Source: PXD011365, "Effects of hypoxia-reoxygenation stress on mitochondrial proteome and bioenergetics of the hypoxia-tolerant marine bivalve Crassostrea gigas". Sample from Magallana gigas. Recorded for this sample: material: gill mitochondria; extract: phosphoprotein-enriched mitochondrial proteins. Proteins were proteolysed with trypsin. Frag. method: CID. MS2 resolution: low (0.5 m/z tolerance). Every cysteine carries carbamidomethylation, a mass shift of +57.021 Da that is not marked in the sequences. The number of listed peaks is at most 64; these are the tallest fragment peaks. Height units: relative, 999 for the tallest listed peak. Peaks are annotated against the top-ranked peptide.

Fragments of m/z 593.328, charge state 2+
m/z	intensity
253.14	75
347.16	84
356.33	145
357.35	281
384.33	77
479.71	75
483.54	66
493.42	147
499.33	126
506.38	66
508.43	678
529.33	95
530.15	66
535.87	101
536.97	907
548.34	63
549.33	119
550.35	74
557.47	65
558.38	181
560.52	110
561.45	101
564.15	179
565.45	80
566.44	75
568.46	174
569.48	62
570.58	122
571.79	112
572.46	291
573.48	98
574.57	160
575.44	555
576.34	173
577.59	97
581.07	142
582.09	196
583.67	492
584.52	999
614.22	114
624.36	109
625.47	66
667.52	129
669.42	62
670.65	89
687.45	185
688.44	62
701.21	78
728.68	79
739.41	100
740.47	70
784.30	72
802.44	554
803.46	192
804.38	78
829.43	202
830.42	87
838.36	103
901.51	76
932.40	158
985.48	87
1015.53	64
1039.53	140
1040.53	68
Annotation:
mz,ion
357.35,y3 +PIK
572.46,y5 +SK
687.45,y6 +D
802.44,y7 +D
901.51,y8 +V
1015.53,y10 +GG
508.43,y10(2+)
536.97,y11(2+) +G
384.33,b5
499.33,b6 +D
614.22,b7 +D
701.21,b8 +S
829.43,b9 +K
1039.53,b11 +PI
669.42,y6-H2O
356.33,a5
584.52,precursor-H2O(2+)
573.48,y5 13C
688.44,y6 13C
803.46,y7 13C
830.42,b9 13C
1040.53,b11 13C
Proposed peptides:
1. LGGGVDDSKPIK (prob. 0.99)
Modifications: none
Chemical formula: C51H88N14O18
Calculated mass: 1184.6401 Da
Explained intensity: 51%
Bond coverage: 9 of 11
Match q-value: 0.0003
Neutral mass: 1184.641 Da